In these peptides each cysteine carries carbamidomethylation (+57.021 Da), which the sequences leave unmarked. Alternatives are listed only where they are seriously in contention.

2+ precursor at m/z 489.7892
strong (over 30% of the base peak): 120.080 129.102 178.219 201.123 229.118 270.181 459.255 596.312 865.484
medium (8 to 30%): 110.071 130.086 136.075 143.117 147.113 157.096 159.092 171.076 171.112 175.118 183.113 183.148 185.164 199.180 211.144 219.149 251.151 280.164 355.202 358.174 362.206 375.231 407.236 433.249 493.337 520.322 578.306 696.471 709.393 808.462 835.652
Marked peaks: 147.113 y1, 362.206 y3, 459.255 y4, 596.312 y5, 709.393 y6, 355.202 y6++, 808.462 y7, 865.484 y8, 433.249 y8++, 171.112 b2, 270.181 b3, 520.322 b5, 129.102 y1-H2O, 130.086 y1-NH3, 578.306 y5-H2O, 143.117 a2, 157.096 GV internal, 251.151 LH internal, 407.236 GVLH internal, 110.071 imm(H)
What it could be:
- LGVLHPNTK	almost certain, 99%
Modifications: none | Theoretical neutral mass: 977.5658 Da | Mass error: -2.0 ppm | Explained intensity: 54% | Bond coverage: 7 of 8 | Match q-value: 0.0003 | Organism: Homo sapiens | Observed mass: 977.564 Da

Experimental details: The analysed material came from Homo sapiens. Sample conditions: material: retinal pigment epithelium, organelle-enriched fraction; clinical group: no AMD (Minnesota Grading System stage 1). The protease used was trypsin. Acquired on Orbitrap Fusion Lumos.